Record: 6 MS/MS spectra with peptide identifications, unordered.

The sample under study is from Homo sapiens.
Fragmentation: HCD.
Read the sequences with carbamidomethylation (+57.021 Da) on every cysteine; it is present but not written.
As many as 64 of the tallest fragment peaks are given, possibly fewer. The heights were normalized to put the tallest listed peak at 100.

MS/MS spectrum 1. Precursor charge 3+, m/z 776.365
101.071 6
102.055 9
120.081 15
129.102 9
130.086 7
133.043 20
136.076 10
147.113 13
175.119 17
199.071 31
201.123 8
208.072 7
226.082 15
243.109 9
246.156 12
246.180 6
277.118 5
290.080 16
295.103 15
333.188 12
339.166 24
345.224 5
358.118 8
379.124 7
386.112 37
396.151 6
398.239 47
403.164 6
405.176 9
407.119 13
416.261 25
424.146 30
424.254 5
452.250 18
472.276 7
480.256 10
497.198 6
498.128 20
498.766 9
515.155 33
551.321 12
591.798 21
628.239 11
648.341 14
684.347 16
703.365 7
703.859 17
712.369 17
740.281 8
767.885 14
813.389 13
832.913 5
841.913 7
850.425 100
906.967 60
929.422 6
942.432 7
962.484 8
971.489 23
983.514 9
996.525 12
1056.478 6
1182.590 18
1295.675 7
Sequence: (pyro)-QNCELFEQLGEYKFQNALL, highly likely, 90%
Elemental formula: C105H155N25O33S
From protein: Albumin (ALB, P02768)
Interpreted peaks:
101.071 6 ?
102.055 9 ?
120.081 15 Imm-F
129.102 9 ?
130.086 7 ?
133.043 20 Imm-C(cam)
136.076 10 Imm-Y
147.113 13 ?
175.119 17 ?
199.071 31 ?
201.123 8 ?
208.072 7 b2-H2O
226.082 15 b2
243.109 9 ?
246.156 12 ?
246.180 6 ?
277.118 5 ?
290.080 16 ?
295.103 15 ?
333.188 12 ?
339.166 24 ?
345.224 5 ?
358.118 8 a3
379.124 7 ?
386.112 37 b3
396.151 6 ?
398.239 47 ?
403.164 6 ?
405.176 9 ?
407.119 13 ?
416.261 25 ?
424.146 30 ?
424.254 5 ?
452.250 18 ?
472.276 7 ?
480.256 10 ?
497.198 6 ?
498.128 20 b4-NH3
498.766 9 y8++
515.155 33 b4
551.321 12 ?
591.798 21 y10++
628.239 11 b5
648.341 14 y11++
684.347 16 ?
703.365 7 y12-H2O++
703.859 17 y12-NH3++
712.369 17 y12++
740.281 8 ?
767.885 14 y13-H2O++
813.389 13 ?
832.913 5 ?
841.913 7 y14-NH3++
850.425 100 y14++
906.967 60 y15++
929.422 6 ?
942.432 7 ?
962.484 8 y16-H2O++
971.489 23 y16++
983.514 9 ?
996.525 12 y8
1056.478 6 ?
1182.590 18 y10
1295.675 7 y11

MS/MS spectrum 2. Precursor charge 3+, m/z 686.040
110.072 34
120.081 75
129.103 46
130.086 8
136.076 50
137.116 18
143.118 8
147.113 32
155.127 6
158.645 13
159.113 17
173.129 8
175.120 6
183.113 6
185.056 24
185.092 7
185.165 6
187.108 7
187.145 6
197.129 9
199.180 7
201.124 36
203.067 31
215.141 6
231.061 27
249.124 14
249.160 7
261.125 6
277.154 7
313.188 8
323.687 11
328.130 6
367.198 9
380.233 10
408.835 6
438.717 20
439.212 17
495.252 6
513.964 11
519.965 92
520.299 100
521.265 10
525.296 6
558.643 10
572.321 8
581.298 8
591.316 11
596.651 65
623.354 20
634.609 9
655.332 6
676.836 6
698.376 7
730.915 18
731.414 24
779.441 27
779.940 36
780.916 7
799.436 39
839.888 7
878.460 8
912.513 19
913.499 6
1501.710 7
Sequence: (carb)-PKDDPSKPVHLTAFLGYK, highly likely, 90%
Elemental formula: C95H146N24O27
From protein: Large ribosomal subunit protein uL3 (RPL3, P39023)
Interpreted peaks:
110.072 34 Imm-H
120.081 75 Imm-F
129.103 46 y1-H2O
130.086 8 y1-NH3
136.076 50 Imm-Y
137.116 18 ?
143.118 8 ?
147.113 32 y1
155.127 6 ?
158.645 13 ?
159.113 17 ?
173.129 8 ?
175.120 6 ?
183.113 6 ?
185.056 24 ?
185.092 7 ?
185.165 6 ?
187.108 7 ?
187.145 6 ?
197.129 9 ?
199.180 7 ?
201.124 36 ?
203.067 31 ?
215.141 6 ?
231.061 27 ?
249.124 14 ?
249.160 7 ?
261.125 6 ?
277.154 7 ?
313.188 8 int PSK
323.687 11 ?
328.130 6 ?
367.198 9 y3
380.233 10 ?
408.835 6 ?
438.717 20 ?
439.212 17 ?
495.252 6 b9-H2O++
513.964 11 ?
519.965 92 ?
520.299 100 ?
521.265 10 ?
525.296 6 y9++
558.643 10 ?
572.321 8 ?
581.298 8 ?
591.316 11 ?
596.651 65 y16+++
623.354 20 y11++
634.609 9 ?
655.332 6 ?
676.836 6 ?
698.376 7 y6
730.915 18 y13++
731.414 24 y13++ M+1
779.441 27 y14++
779.940 36 y14++ M+1
780.916 7 ?
799.436 39 y7
839.888 7 ?
878.460 8 ?
912.513 19 y8
913.499 6 ?
1501.710 7 ?

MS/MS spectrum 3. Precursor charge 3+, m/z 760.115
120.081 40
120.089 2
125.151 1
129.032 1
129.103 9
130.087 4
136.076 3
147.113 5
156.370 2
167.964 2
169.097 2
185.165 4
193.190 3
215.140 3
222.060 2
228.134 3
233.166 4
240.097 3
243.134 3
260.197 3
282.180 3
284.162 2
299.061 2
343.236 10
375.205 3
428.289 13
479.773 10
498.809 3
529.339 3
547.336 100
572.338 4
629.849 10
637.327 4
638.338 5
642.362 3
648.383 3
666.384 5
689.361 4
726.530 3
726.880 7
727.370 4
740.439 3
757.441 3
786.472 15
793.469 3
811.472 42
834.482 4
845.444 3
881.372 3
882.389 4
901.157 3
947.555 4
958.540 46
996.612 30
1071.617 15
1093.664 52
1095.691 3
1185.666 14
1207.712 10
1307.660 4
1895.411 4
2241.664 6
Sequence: LKRSSPAAFINPPIGTVTPALK, almost certain, 99%
Elemental formula: C105H176N28O28
From protein: Polymerase delta-interacting protein 3 (POLDIP3, Q9BY77)
Interpreted peaks:
120.081 40 Imm-F
120.089 2 ?
125.151 1 ?
129.032 1 ?
129.103 9 y1-H2O
130.087 4 y1-NH3
136.076 3 ?
147.113 5 y1
156.370 2 ?
167.964 2 ?
169.097 2 int PA
185.165 4 ?
193.190 3 ?
215.140 3 ?
222.060 2 ?
228.134 3 int IN
233.166 4 ?
240.097 3 ?
243.134 3 ?
260.197 3 y2
282.180 3 int PAL
284.162 2 ?
299.061 2 ?
343.236 10 ?
375.205 3 int FIN
428.289 13 y4
479.773 10 b9++
498.809 3 y10++
529.339 3 y5
547.336 100 y11++
572.338 4 ?
629.849 10 ?
637.327 4 ?
638.338 5 ?
642.362 3 ?
648.383 3 ?
666.384 5 ?
689.361 4 ?
726.530 3 ?
726.880 7 ?
727.370 4 ?
740.439 3 b7
757.441 3 ?
786.472 15 y8
793.469 3 b8-H2O
811.472 42 b8
834.482 4 ?
845.444 3 ?
881.372 3 ?
882.389 4 ?
901.157 3 ?
947.555 4 ?
958.540 46 b9
996.612 30 y10
1071.617 15 b10
1093.664 52 y11
1095.691 3 ?
1185.666 14 b11
1207.712 10 y12
1307.660 4 ?
1895.411 4 ?
2241.664 6 ?

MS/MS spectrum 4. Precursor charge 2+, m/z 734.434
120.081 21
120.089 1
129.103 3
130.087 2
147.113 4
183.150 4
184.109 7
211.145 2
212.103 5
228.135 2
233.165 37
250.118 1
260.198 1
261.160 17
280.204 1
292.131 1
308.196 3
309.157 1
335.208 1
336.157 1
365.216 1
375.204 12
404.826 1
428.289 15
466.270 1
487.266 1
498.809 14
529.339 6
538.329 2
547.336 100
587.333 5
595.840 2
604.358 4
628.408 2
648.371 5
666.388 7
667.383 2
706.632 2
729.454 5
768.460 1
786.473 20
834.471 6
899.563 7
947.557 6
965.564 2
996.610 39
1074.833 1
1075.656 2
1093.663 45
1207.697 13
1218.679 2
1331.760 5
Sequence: FINPPIGTVTPALK, almost certain, 99%
Elemental formula: C70H114N16O18
From protein: Polymerase delta-interacting protein 3 (POLDIP3, Q9BY77)
Interpreted peaks:
120.081 21 Imm-F
120.089 1 ?
129.103 3 y1-H2O
130.087 2 y1-NH3
147.113 4 y1
183.150 4 int PI-CO
184.109 7 int NP-CO
211.145 2 int PI
212.103 5 int NP
228.135 2 int IN
233.165 37 a2
250.118 1 ?
260.198 1 y2
261.160 17 b2
280.204 1 ?
292.131 1 ?
308.196 3 int PPI
309.157 1 int NPP
335.208 1 ?
336.157 1 ?
365.216 1 int PPIG
375.204 12 b3
404.826 1 ?
428.289 15 y4
466.270 1 int PPIGT
487.266 1 ?
498.809 14 y10++
529.339 6 y5
538.329 2 y11-H2O++
547.336 100 y11++
587.333 5 ?
595.840 2 y12-NH3++
604.358 4 y12++
628.408 2 y6
648.371 5 ?
666.388 7 ?
667.383 2 ?
706.632 2 ?
729.454 5 y7
768.460 1 y8-H2O
786.473 20 y8
834.471 6 ?
899.563 7 y9
947.557 6 ?
965.564 2 ?
996.610 39 y10
1074.833 1 ?
1075.656 2 y11-H2O
1093.663 45 y11
1207.697 13 y12
1218.679 2 ?
1331.760 5 ?

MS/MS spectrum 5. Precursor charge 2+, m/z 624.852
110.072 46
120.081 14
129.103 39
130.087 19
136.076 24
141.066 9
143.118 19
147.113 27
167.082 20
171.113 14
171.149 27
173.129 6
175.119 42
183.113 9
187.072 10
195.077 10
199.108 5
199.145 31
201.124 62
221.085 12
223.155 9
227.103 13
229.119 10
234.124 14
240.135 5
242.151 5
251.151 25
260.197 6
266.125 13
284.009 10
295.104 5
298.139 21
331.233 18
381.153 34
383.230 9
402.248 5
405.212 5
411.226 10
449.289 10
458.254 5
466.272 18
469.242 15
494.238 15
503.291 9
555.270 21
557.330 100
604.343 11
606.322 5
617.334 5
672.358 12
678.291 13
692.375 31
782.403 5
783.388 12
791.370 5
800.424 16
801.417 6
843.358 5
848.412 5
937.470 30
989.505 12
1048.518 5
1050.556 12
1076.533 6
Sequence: VVIHQDPEALK, almost certain, 99%
Elemental formula: C56H93N15O17
From protein: Isoleucine--tRNA ligase, cytoplasmic (IARS1, P41252)
Interpreted peaks:
110.072 46 Imm-H
120.081 14 ?
129.103 39 y1-H2O
130.087 19 y1-NH3
136.076 24 ?
141.066 9 ?
143.118 19 ?
147.113 27 y1
167.082 20 ?
171.113 14 ?
171.149 27 a2
173.129 6 ?
175.119 42 ?
183.113 9 ?
187.072 10 ?
195.077 10 ?
199.108 5 int PE-CO
199.145 31 b2
201.124 62 ?
221.085 12 ?
223.155 9 int IH-CO
227.103 13 int PE
229.119 10 ?
234.124 14 ?
240.135 5 ?
242.151 5 ?
251.151 25 int IH
260.197 6 y2
266.125 13 int HQ
284.009 10 ?
295.104 5 ?
298.139 21 int PEA
331.233 18 y3
381.153 34 int HQD
383.230 9 ?
402.248 5 ?
405.212 5 ?
411.226 10 int PEAL
449.289 10 b4
458.254 5 ?
466.272 18 ?
469.242 15 y8++
494.238 15 int IHQD
503.291 9 ?
555.270 21 ?
557.330 100 y5
604.343 11 ?
606.322 5 ?
617.334 5 ?
672.358 12 y6
678.291 13 ?
692.375 31 b6
782.403 5 y7-H2O
783.388 12 y7-NH3
791.370 5 ?
800.424 16 y7
801.417 6 ?
843.358 5 ?
848.412 5 ?
937.470 30 y8
989.505 12 b9
1048.518 5 ?
1050.556 12 y9
1076.533 6 ?

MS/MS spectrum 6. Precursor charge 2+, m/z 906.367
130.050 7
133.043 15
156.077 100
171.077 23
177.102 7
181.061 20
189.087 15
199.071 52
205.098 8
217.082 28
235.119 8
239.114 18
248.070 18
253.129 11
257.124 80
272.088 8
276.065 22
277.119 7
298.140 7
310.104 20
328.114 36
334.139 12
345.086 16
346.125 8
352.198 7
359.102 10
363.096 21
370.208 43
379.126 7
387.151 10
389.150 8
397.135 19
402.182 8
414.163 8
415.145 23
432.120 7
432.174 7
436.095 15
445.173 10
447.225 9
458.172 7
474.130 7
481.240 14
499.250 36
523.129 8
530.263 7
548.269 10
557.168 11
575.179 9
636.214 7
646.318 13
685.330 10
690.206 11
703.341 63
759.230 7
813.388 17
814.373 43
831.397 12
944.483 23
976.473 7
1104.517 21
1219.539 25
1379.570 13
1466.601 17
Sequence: ESESCDCLQGFQ(deam)LTH, almost certain, 99%
Elemental formula: C73H110N20O30S2
Interpreted peaks:
130.050 7 ?
133.043 15 Imm-C(cam)
156.077 100 y1
171.077 23 ?
177.102 7 int GF-CO
181.061 20 ?
189.087 15 a2
199.071 52 b2-H2O
205.098 8 int GF
217.082 28 b2
235.119 8 ?
239.114 18 y2-H2O
248.070 18 int SC
253.129 11 ?
257.124 80 y2
272.088 8 ?
276.065 22 int CD
277.119 7 int FQ(deam)
298.140 7 ?
310.104 20 ?
328.114 36 b3-H2O
334.139 12 int GFQ(deam)
345.086 16 int SCD-H2O
346.125 8 b3
352.198 7 y3-H2O
359.102 10 ?
363.096 21 int SCD
370.208 43 y3
379.126 7 ?
387.151 10 ?
389.150 8 int DCL
397.135 19 ?
402.182 8 int CLQ
414.163 8 ?
415.145 23 b4-H2O
432.120 7 ?
432.174 7 ?
436.095 15 int CDC
445.173 10 ?
447.225 9 int GFQ(deam)L
458.172 7 ?
474.130 7 ?
481.240 14 y4-H2O
499.250 36 y4
523.129 8 int SCDC
530.263 7 ?
548.269 10 ?
557.168 11 ?
575.179 9 b5-H2O
636.214 7 ?
646.318 13 y5
685.330 10 y6-H2O
690.206 11 b6-H2O
703.341 63 y6
759.230 7 ?
813.388 17 y7-H2O
814.373 43 y7-NH3
831.397 12 y7
944.483 23 y8
976.473 7 ?
1104.517 21 y9
1219.539 25 y10
1379.570 13 y11
1466.601 17 y12